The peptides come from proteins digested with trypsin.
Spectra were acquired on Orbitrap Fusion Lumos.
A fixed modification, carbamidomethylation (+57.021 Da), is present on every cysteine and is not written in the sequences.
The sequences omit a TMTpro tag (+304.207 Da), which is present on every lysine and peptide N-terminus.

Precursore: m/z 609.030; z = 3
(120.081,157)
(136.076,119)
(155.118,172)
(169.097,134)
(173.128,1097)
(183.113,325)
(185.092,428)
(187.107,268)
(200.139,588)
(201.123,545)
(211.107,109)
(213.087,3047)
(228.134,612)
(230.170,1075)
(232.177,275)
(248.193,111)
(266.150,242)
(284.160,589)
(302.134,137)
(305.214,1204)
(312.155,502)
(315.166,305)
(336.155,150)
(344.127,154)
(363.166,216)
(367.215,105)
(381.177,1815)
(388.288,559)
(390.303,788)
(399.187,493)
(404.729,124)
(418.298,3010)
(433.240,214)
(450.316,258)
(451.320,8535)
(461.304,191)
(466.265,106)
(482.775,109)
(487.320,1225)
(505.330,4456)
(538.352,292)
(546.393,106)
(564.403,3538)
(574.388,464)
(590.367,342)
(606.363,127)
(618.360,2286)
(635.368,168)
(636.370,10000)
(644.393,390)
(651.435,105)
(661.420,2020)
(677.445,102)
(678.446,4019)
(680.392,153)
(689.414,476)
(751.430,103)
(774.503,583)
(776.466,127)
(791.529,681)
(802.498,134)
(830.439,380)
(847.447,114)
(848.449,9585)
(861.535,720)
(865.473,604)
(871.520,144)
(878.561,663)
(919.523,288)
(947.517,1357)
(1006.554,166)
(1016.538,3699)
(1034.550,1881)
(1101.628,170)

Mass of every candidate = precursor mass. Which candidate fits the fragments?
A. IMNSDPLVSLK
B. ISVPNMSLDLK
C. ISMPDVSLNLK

Option C.

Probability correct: 99%
Matched peaks: 169.097 (VS-H2O internal); 173.128 (SL-CO internal); 183.113 (SL-H2O internal); 185.092 (PD-CO internal); 187.107 (VS internal); 200.139 (LN-CO internal); 201.123 (SL internal); 213.087 (PD internal); 228.134 (LN internal); 302.134 (DVS internal); 305.214 (whole tag); 312.155 (PDV internal); 315.166 (SLN internal); 344.127 (MPD internal); 390.303 (a1); 399.187 (PDVS internal); 418.298 (b1); 451.320 (y1); 487.320 (b2-H2O); 505.330 (b2); 546.393 (y2-H2O); 564.403 (y2); 618.360 (b3-H2O); 636.370 (b3); 661.420 (y3-NH3); 678.446 (y3); 774.503 (y4-NH3); 791.529 (y4); 830.439 (b5-H2O); 848.449 (b5); 861.535 (y5-NH3); 878.561 (y5); 919.523 (a6); 947.517 (b6); 1006.554 (a7); 1016.538 (b7-H2O); 1034.550 (b7)